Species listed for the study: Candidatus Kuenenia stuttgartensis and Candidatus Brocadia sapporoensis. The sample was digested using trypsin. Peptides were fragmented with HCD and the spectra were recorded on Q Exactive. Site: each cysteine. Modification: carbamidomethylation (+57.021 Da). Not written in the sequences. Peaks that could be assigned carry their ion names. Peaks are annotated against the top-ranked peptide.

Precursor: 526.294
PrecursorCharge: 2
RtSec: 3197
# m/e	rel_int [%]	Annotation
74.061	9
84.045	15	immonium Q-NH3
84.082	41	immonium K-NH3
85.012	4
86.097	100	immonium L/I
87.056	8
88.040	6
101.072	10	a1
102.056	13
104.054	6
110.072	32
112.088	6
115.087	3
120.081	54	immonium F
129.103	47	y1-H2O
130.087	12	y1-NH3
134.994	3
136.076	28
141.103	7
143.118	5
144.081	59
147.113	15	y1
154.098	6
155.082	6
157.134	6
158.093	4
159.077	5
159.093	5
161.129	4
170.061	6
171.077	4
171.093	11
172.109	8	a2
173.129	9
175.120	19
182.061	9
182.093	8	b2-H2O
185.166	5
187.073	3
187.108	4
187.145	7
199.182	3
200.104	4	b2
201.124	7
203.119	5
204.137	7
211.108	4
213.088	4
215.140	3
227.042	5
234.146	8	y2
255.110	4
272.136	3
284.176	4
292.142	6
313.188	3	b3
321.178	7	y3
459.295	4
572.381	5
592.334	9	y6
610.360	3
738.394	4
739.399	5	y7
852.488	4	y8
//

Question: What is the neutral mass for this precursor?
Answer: The value is 1050.573 Da, the product of (m/z − 1.00728) and 2.

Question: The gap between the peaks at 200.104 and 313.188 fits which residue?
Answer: The distance between the peaks is 113.084, which fits the residue mass of leucine or isoleucine (L/I), 113.084.

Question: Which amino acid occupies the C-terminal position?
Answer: Lysine (K)

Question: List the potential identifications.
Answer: {"QALFSALSSK": "99%"}

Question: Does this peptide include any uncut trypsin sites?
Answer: The peptide contains none.